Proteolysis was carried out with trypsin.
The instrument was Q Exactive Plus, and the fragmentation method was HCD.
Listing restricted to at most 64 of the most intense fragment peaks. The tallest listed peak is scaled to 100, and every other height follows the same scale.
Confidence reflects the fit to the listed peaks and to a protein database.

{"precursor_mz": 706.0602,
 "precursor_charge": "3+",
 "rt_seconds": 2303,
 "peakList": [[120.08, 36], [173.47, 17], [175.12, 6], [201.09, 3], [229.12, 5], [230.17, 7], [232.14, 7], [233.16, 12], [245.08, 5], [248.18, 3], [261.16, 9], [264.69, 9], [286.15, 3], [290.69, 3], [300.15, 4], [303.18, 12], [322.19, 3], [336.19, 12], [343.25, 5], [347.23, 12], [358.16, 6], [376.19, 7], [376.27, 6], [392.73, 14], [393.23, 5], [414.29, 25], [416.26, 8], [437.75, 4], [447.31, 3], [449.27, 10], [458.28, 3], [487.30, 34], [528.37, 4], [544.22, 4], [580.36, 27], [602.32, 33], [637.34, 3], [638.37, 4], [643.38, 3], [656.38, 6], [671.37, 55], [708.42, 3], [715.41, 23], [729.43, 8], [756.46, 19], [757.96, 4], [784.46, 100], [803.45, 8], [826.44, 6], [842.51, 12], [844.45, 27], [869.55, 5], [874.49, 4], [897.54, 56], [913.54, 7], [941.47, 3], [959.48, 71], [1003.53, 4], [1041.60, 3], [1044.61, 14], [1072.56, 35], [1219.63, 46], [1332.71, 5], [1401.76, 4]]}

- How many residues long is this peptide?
  Peptide length = 17 residues.

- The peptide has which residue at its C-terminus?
  It is arginine (R).

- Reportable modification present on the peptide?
  Yes. On the peptide: a TMT 6/10/11-plex tag on the N-terminus and carbamidomethylation on C4.

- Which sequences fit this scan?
  [+229.1629]-LAPC[+57.0215]LIFLDEIDAIAGR (99%)

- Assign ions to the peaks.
  m/z 120.08: immonium F
m/z 175.12: y1
m/z 229.12: int. LD
m/z 230.17: tag ion
m/z 232.14: y2
m/z 233.16: int. IF-28
m/z 245.08: int. DE
m/z 261.16: int. IF
m/z 286.15: y3-17
m/z 300.15: int. IDA
m/z 303.18: y3
m/z 343.25: b1
m/z 358.16: int. LDE
m/z 376.19: int. FLD
m/z 414.29: b2
m/z 416.26: y4
m/z 487.30: y5
m/z 602.32: y6
m/z 643.38: a4
m/z 671.37: b4
m/z 715.41: y7
m/z 756.46: a5
m/z 784.46: b5
m/z 826.44: y8-18
m/z 844.45: y8
m/z 869.55: a6
m/z 897.54: b6
m/z 941.47: y9-18
m/z 959.48: y9
m/z 1044.61: b7
m/z 1072.56: y10
m/z 1219.63: y11
m/z 1332.71: y12
m/z 1401.76: b10
Likely interfering peptide: [+229.1629]-DLPTFAEAQAIAEQIIR (3+), giving b2 458.28, b4 656.38, y6 729.43, b5 803.45, y7 842.51, b6 874.49, y8 913.54, b7 1003.53, y9 1041.60